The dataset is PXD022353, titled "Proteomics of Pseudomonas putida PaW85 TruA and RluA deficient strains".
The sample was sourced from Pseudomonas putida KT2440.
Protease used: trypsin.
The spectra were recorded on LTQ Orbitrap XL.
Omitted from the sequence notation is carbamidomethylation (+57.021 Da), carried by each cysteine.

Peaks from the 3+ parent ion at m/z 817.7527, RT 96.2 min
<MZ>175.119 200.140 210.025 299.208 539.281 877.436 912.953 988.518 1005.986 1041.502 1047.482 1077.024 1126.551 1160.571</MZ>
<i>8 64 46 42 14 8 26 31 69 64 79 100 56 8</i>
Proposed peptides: {"AKVAAGEAGGITQHIGAYHVETDR": 0.90}
PTMs: none
Formula: C105H167N33O35
Calculated monoisotopic mass: 2450.2302 Da
Taxon: Pseudomonas putida
Precursor neutral mass: 2450.236 Da
Identified fragments: 175.119 = y1, 1047.482 = y9, 1160.571 = y10, 877.436 = y16(2+), 912.953 = y17(2+), 1005.986 = y19(2+), 1041.502 = y20(2+), 1077.024 = y21(2+), 1126.551 = y22(2+), 200.140 = b2, 299.208 = b3